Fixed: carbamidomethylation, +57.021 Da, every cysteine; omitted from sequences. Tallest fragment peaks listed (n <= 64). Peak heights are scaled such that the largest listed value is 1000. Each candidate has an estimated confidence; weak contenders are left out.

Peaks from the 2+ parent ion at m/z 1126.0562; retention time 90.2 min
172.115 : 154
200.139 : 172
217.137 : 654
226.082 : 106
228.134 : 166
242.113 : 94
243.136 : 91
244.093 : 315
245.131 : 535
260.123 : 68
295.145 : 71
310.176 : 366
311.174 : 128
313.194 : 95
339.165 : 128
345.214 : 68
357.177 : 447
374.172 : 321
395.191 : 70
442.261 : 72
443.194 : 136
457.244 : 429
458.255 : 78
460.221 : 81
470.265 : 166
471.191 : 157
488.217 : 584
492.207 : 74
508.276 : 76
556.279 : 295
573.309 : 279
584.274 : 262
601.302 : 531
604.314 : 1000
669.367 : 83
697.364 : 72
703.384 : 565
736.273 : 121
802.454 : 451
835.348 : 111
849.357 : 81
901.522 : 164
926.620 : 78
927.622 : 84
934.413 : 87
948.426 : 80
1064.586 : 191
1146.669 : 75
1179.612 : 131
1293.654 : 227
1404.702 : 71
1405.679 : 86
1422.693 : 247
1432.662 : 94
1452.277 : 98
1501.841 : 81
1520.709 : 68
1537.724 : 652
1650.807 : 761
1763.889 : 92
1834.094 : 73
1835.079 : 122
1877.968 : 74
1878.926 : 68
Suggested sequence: MLENILDENDYVVVFFYK
Assignment confidence: 99%
Modified residues: none
Formula: C106H155N21O31S
Calculated mass: 2250.0919 Da
Precursor mass error: +2.7 ppm
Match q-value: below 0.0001
From protein: Thioredoxin domain-containing protein (100118209, A0A7M7H2L4)
Position in protein: 845-862
Protein's organism: Nasonia vitripennis
Measured neutral mass: 2250.098 Da
Stretches of unproven order: M1-L2, Y17-K18
Peak labels:
200.14 int(NI-CO)
217.14 a2
226.08 int(EN-H2O)
228.13 int(NI)
243.14 int(LE)
244.09 int(EN)
245.13 b2
295.15 int(FF)
310.18 y2
339.17 int(LEN-H2O)
357.18 int(LEN)
374.17 b3
457.24 y3
460.22 a4
470.27 int(LENI)
471.19 b4-NH3
488.22 b4
492.21 int(NDYV)
573.31 a5
584.27 b5-NH3
601.30 b5
604.31 y4
697.36 b6-NH3
703.38 y5
802.45 y6
901.52 y7
1064.59 y8
1179.61 y9
1293.65 y10
1404.70 y11-H2O
1405.68 y11-NH3
1422.69 y11
1520.71 y12-NH3
1537.72 y12
1650.81 y13
1763.89 y14

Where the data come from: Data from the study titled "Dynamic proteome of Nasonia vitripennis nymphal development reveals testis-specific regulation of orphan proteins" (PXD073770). Sample source (organism): Nasonia vitripennis. Protein digestion was performed with trypsin. The instrument used was Q Exactive HF.